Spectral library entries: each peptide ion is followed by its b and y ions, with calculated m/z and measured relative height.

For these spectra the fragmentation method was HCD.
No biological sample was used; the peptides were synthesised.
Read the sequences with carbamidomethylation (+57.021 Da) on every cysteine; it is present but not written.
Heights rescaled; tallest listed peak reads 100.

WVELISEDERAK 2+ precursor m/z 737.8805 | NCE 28
147.11; 12 = y1
286.15; 42 = b2
374.25; 5 = y3
415.20; 44 = b3
503.29; 18 = y4
528.28; 43 = b4
595.31; 33 = y10^2
618.32; 10 = y5
641.37; 15 = b5
644.84; 7 = y11^2
728.40; 21 = b6
747.36; 15 = y6
834.40; 100 = y7
947.48; 58 = y8
1060.56; 39 = y9
1189.61; 78 = y10
1288.67; 5 = y11

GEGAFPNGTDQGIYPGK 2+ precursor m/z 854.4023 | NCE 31
147.11; 4 = y1
187.07; 7 = b2
204.13; 7 = y2
244.09; 19 = b3
301.19; 67 = y3
315.13; 22 = b4
462.20; 10 = b5
464.25; 32 = y4
577.33; 2 = y5
623.81; 49 = y12^2
634.36; 7 = y6
697.34; 22 = y13^2
762.41; 7 = y7
877.44; 5 = y8
978.49; 4 = y9
1035.51; 11 = y10
1131.47; 2 = b12
1149.55; 10 = y11
1244.55; 3 = b13
1246.61; 100 = y12
1393.67; 7 = y13
1407.62; 3 = b14

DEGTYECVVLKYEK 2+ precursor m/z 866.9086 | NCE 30
147.11; 39 = y1
245.08; 84 = b2
276.16; 37 = y2
302.10; 52 = b3
403.15; 67 = b4
439.22; 100 = y3
519.79; 8 = y8^2
566.21; 11 = b5
567.31; 84 = y4
584.31; 11 = y9^2
665.84; 41 = y10^2
680.40; 88 = y5
695.25; 16 = b6
716.36; 27 = y11^2
744.87; 96 = y12^2
779.47; 71 = y6
809.40; 31 = y13^2
855.28; 10 = b7
878.53; 40 = y7
954.35; 13 = b8
1038.57; 83 = y8
1053.42; 13 = b9
1166.50; 9 = b10
1167.61; 72 = y9
1330.67; 46 = y10
1431.72; 2 = y11
1457.66; 4 = b12
1488.74; 8 = y12

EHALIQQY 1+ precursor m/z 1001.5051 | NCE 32
182.08; 4 = y1
267.11; 40 = b2
310.14; 4 = y2
338.15; 100 = b3
438.20; 2 = y3
451.23; 66 = b4
564.31; 25 = b5
664.37; 2 = y5
692.37; 8 = b6
820.43; 3 = b7
872.46; 2 = y7

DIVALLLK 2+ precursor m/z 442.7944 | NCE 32
147.11; 15 = y1
229.12; 44 = b2
260.20; 32 = y2
328.19; 6 = b3
373.28; 21 = y3
486.36; 18 = y4
557.40; 47 = y5
656.47; 100 = y6

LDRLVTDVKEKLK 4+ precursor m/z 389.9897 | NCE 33
147.11; 47 = y1
193.11; 6 = b3^2
229.12; 5 = b2
249.66; 3 = b4^2
260.20; 29 = y2
323.22; 33 = y5^2
349.71; 1 = b6^2
372.75; 100 = y6^2
385.22; 66 = b3
388.29; 20 = y3
407.23; 2 = b7^2
430.27; 12 = y7^2
433.25; 1 = b11^3
443.61; 6 = y11^3
480.79; 24 = y8^2
481.96; 44 = y12^3
498.30; 33 = b4
517.33; 82 = y4
530.32; 3 = y9^2
585.33; 36 = b10^2
597.37; 16 = b5
645.43; 65 = y5
649.38; 9 = b11^2
698.42; 2 = b6
744.50; 9 = y6
813.45; 6 = b7
859.52; 5 = y7
960.57; 3 = y8